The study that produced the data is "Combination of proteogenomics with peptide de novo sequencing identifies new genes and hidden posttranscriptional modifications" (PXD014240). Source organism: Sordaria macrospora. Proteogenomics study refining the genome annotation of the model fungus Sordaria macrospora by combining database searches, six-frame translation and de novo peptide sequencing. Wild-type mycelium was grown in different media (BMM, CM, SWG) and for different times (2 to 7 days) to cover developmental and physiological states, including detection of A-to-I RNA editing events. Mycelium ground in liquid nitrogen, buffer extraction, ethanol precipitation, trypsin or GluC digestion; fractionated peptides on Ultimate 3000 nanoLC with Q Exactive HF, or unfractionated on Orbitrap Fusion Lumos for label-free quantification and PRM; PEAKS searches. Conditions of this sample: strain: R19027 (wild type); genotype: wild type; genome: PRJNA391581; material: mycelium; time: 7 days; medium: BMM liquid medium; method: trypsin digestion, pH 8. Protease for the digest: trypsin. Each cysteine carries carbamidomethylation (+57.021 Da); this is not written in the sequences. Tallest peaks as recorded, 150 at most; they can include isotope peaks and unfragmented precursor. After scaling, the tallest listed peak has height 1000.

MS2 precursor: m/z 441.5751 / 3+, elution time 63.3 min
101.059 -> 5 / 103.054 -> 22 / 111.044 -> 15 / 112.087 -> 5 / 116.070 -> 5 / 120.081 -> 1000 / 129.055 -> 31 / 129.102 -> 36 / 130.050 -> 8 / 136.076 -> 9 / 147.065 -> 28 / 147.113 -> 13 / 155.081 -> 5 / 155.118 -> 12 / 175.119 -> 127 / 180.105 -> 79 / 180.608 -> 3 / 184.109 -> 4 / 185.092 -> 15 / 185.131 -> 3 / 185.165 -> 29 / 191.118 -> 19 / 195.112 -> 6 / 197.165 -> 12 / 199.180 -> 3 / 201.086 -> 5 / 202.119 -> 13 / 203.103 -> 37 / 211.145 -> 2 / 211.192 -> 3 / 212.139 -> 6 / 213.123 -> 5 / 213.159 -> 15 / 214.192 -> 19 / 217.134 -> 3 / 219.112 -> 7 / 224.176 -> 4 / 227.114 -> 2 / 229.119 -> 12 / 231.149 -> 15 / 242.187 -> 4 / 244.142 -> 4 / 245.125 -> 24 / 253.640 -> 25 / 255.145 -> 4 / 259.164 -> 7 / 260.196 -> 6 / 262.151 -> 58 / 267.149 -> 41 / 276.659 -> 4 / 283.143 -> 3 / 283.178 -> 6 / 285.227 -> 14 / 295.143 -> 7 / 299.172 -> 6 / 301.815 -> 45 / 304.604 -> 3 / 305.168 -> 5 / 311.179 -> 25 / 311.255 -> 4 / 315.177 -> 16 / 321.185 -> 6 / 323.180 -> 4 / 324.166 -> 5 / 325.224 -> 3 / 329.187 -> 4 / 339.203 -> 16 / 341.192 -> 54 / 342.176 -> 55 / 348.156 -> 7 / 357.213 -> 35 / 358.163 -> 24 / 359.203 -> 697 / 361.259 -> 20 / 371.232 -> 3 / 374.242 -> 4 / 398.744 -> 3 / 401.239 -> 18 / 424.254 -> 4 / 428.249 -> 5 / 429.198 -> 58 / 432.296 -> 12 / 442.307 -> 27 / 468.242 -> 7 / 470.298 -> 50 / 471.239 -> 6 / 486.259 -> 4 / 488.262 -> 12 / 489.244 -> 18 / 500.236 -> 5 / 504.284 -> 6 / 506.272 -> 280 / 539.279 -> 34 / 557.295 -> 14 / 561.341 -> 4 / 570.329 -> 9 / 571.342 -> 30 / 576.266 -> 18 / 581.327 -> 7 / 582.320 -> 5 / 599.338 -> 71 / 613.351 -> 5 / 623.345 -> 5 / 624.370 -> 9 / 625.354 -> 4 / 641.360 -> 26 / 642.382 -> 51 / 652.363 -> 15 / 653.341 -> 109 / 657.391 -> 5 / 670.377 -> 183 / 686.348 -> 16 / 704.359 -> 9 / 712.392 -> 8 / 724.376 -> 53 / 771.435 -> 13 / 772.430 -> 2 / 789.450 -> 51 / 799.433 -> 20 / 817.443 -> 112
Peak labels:
y1 +R: 175.119
y2 +S: 262.151
y3 +P: 359.203
y3^2: 180.105
y4 +F: 506.272
y4^2: 253.640
y5 +F: 653.341
y6 +A: 724.376
b2 +KI: 242.187
b3 +D: 357.213
b4 +I: 470.298
b5 +E: 599.338
b6 +A: 670.377
b7 +F: 817.443
y2-18: 244.142
y2-17: 245.125
y3-18: 341.192
y3-17: 342.176
y4-18: 488.262
y4-17: 489.244
b2-18: 224.176
b3-18: 339.203
b5-18: 581.327
b6-18: 652.363
b7-18: 799.433
a2: 214.192
a5: 571.342
a6: 642.382
a7: 789.450
int PS: 185.092
int AF-28: 191.118
int EA: 201.086
int AF: 219.112
int ID: 229.119
int FF-28: 267.149
int FF: 295.143
int EAF: 348.156
int DIE: 358.163
int DIEA: 429.198
R-17 immonium: 112.087
F immonium: 120.081
y3^2 M+1: 180.608
Leading candidate: KIDIEAFFPSR (very high)
Modifications: none
Chemical formula: C62H95N15O17
Mass error: +0.3 ppm
Share of listed intensity explained: 81%
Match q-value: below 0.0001
Protein match: serine--tRNA ligase (SMACR_09365, A0A8S8ZKW8)
Position in protein: 429-439
Observed mass: 1321.703 Da